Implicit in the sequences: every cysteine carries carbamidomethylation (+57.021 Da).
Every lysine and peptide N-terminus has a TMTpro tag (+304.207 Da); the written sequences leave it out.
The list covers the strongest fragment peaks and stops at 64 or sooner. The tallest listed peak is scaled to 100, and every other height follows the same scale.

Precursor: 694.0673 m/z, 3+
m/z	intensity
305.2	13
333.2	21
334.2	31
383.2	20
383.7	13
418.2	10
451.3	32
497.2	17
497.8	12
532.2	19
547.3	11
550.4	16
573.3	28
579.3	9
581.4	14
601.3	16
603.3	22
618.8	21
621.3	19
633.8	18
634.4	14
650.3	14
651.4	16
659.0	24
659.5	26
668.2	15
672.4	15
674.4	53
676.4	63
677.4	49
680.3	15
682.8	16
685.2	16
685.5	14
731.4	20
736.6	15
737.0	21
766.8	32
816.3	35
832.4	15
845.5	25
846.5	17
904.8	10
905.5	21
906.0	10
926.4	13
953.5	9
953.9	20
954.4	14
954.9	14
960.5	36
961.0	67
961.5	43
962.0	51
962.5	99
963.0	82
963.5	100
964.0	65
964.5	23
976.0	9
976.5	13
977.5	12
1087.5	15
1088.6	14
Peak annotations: 497.2 = y8++ | 682.8 = y11++ | 418.2 = b1+ | 603.3 = b3+ | 845.5 = b5+ | 1087.5 = b7+ | 953.9 = b14++ | 846.5 = b5+ isotope
Best match: LGQIEIEVESHLRPR [0.90]
Modified residues: only the fixed ones
Elemental formula: C85[13C]7H155N25[15N]2O27
Theoretical neutral mass: 2079.1761 Da
Error: +1.9 ppm
Share of listed intensity explained: 9%
Bond coverage: 6 of 14
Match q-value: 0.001
Order not shown by the fragments: G2-Q3, I6-E7, V8-P14

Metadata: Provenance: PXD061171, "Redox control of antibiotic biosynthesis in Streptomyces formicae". The sample was taken from Streptomyces formicae. Sample conditions: material: whole-cell biomass; medium: SFM agar; time: 5 days growth. The sample was digested using trypsin. The measurements used Orbitrap Eclipse as the mass spectrometer and CID for fragmentation. Low-resolution MS/MS; allow 0.5 m/z on fragment masses.